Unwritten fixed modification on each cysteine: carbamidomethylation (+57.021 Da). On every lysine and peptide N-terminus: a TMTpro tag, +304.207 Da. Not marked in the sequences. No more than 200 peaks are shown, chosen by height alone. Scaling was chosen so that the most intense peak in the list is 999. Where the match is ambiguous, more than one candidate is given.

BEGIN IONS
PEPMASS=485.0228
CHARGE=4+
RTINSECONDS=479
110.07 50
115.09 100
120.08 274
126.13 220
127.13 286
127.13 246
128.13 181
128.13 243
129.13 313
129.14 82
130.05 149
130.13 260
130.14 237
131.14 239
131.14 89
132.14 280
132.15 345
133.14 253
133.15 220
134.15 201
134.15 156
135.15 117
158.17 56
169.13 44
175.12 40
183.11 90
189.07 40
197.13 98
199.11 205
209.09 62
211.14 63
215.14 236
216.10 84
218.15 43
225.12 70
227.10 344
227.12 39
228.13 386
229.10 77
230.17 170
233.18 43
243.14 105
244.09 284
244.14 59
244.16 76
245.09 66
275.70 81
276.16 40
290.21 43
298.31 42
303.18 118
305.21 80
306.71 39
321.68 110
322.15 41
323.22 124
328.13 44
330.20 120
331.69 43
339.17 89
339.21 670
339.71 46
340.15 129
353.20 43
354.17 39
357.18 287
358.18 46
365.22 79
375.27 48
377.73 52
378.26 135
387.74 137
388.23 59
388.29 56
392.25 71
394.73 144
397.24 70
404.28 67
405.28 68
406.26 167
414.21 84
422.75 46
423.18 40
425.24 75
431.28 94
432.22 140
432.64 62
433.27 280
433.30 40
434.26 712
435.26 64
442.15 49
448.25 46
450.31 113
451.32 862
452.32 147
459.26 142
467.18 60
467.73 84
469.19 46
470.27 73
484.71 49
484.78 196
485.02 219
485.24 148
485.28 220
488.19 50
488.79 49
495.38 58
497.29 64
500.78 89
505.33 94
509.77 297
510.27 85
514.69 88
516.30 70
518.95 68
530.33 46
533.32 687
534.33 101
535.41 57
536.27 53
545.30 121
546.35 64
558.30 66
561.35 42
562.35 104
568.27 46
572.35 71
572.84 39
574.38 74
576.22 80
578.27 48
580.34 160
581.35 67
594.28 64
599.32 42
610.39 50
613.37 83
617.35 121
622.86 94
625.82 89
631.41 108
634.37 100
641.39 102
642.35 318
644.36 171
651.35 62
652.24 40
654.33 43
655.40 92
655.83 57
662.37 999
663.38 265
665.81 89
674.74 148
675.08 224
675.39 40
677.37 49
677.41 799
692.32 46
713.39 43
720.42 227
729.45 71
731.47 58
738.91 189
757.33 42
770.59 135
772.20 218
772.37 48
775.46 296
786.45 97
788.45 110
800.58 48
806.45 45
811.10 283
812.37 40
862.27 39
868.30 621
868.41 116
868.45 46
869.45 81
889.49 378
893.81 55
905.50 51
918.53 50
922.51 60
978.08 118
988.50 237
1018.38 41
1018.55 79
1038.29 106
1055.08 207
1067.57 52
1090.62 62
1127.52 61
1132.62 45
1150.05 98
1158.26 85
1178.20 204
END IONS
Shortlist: {"EVELNELEPEK": 0.99}
Mods: only the fixed ones
Calculated mass: 1936.0650 Da
Bonds covered: 8 of 10
Protein: Amino acid transporter heavy chain SLC3A2 (SLC3A2, P08195)
Location: 112-122
Neutral mass: 1936.062 Da
Order not shown by the fragments: E6-L7, P9-E10
Fragment annotation: y1 (451.32), y3 (677.41), y3++ (339.21), y4 (806.45), b1 (434.26), b2 (533.32), b3 (662.37), b4 (775.46), b5 (889.49), y1-H2O (433.30), y2-H2O (562.35), y3-H2O++ (330.20), y4-H2O (788.45), b3-H2O (644.36), a1 (406.26), a2 (505.33), a3 (634.37), precursor++++ (485.02), internal-ELN-H2O (339.17), internal-ELN (357.18), intact tag (305.21), reporter (126.13), reporter (127.13), reporter (127.13), reporter (128.13), reporter (128.13), reporter (129.13), reporter (129.14), reporter (130.13), reporter (130.14), reporter (131.14), reporter (131.14), reporter (132.14), reporter (132.15), reporter (133.14), reporter (133.15), reporter (134.15), reporter (134.15), reporter (135.15), y3++ isotope (339.71), internal-ELN isotope (358.18), b1 isotope (435.26), y1 isotope (452.32), precursor++++ isotope (485.28), b2 isotope (534.33)

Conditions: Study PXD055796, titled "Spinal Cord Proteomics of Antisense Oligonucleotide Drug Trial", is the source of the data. The sample was sourced from Homo sapiens. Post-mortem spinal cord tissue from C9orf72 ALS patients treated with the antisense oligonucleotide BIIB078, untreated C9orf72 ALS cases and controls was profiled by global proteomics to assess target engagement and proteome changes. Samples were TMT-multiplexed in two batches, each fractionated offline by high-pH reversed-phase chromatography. The sample: run type: fraction series; material: spinal cord tissue; extract: high-pH reversed-phase peptide fraction; fraction: 43. Proteins were digested with trypsin. Instrument: Orbitrap Astral, HCD.